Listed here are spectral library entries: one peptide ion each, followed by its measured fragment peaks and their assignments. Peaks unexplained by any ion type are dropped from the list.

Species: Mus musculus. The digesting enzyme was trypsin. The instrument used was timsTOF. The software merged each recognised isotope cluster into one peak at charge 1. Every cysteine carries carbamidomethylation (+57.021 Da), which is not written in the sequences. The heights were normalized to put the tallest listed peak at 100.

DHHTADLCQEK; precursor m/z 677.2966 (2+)
1) 101.072 <8> [Q immonium]
2) 110.072 <70> [H immonium]
3) 129.103 <46> [y1-H2O]
4) 130.087 <11> [y1-NH3]
5) 133.043 <7> [C(cam) immonium]
6) 147.113 <20> [y1]
7) 225.099 <19> [a2]
8) 239.114 <13> [int. HT]
9) 253.093 <100> [b2]
10) 258.145 <9> [y2-H2O]
11) 275.125 <15> [int. HH]
12) 276.155 <9> [y2]
13) 289.096 <5> [int. CQ]
14) 372.141 <28> [b3-H2O]
15) 386.206 <6> [y3-H2O]
16) 387.187 <7> [y3-NH3]
17) 390.152 <20> [b3]
18) 562.241 <5> [b5]
19) 564.247 <13> [y4]
20) 610.779 <7> [y10-H2O^2+]
21) 611.273 <7> [y10-NH3^2+]
22) 790.350 <6> [b7]
23) 792.356 <7> [y6]
24) 863.392 <27> [y7]
25) 950.374 <4> [b8]
26) 964.441 <57> [y8]
27) 1083.491 <30> [y9-H2O]
28) 1101.501 <77> [y9]
29) 1238.561 <16> [y10]
Confidence: very high

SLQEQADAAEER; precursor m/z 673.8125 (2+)
1) 101.072 <84> [Q immonium]
2) 173.129 <100> [a2]
3) 175.120 <23> [y1]
4) 201.124 <40> [b2]
5) 230.114 <7> [int. QE-CO]
6) 240.098 <9> [int. QE-H2O]
7) 242.151 <6> [int. LQ]
8) 258.110 <31> [int. QE]
9) 304.162 <26> [y2]
10) 329.182 <20> [b3]
11) 368.157 <6> [int. QEQ-H2O]
12) 386.168 <6> [int. QEQ]
13) 433.205 <13> [y3]
14) 458.227 <10> [b4]
15) 504.241 <24> [y4]
16) 575.280 <53> [y5]
17) 690.307 <48> [y6]
18) 761.343 <69> [y7]
19) 871.391 <7> [y8-H2O]
20) 872.377 <14> [y8-NH3]
21) 889.402 <55> [y8]
22) 1000.435 <10> [y9-H2O]
23) 1018.446 <78> [y9]
24) 1128.494 <55> [y10-H2O]
25) 1129.478 <17> [y10-NH3]
26) 1146.504 <22> [y10]
Confidence: very high

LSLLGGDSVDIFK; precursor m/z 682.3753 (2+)
1) 120.081 <15> [F immonium]
2) 129.102 <8> [y1-H2O]
3) 147.113 <7> [y1]
4) 169.097 <7> [int. SV-H2O]
5) 173.128 <14> [a2]
6) 183.113 <7> [b2-H2O]
7) 187.108 <100> [int. SV]
8) 199.180 <18> [int. LL-CO]
9) 201.123 <27> [b2]
10) 227.175 <6> [int. LL]
11) 260.087 <6> [int. GDS]
12) 294.181 <13> [y2]
13) 296.197 <57> [b3-H2O]
14) 314.207 <19> [b3]
15) 522.291 <9> [y4]
16) 708.391 <9> [y6]
17) 880.440 <13> [y8]
18) 937.461 <76> [y9]
19) 1050.546 <32> [y10]
Confidence: very high

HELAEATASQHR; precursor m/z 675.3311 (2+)
1) 101.072 <41> [Q immonium]
2) 102.056 <14> [E immonium]
3) 110.072 <100> [H immonium]
4) 175.119 <38> [y1]
5) 239.115 <44> [a2]
6) 249.098 <18> [b2-H2O]
7) 267.110 <91> [b2]
8) 362.183 <30> [b3-H2O]
9) 380.192 <19> [b3]
10) 699.353 <7> [y6]
11) 770.388 <21> [y7]
12) 899.433 <15> [y8]
13) 970.480 <26> [y9]
14) 1083.554 <88> [y10]
15) 1212.598 <27> [y11]
Confidence: very high

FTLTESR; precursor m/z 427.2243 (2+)
1) 60.045 <6> [S immonium]
2) 74.061 <9> [T immonium]
3) 84.045 <4> [E-H2O immonium]
4) 86.097 <94> [L/I immonium]
5) 102.055 <5> [E immonium]
6) 120.081 <100> [F immonium]
7) 175.119 <19> [y1]
8) 221.129 <36> [a2]
9) 231.113 <10> [b2-H2O]
10) 249.124 <11> [b2]
11) 262.151 <21> [y2]
12) 391.194 <3> [y3]
13) 492.241 <31> [y4]
14) 605.326 <40> [y5]
15) 706.371 <7> [y6]
Confidence: very high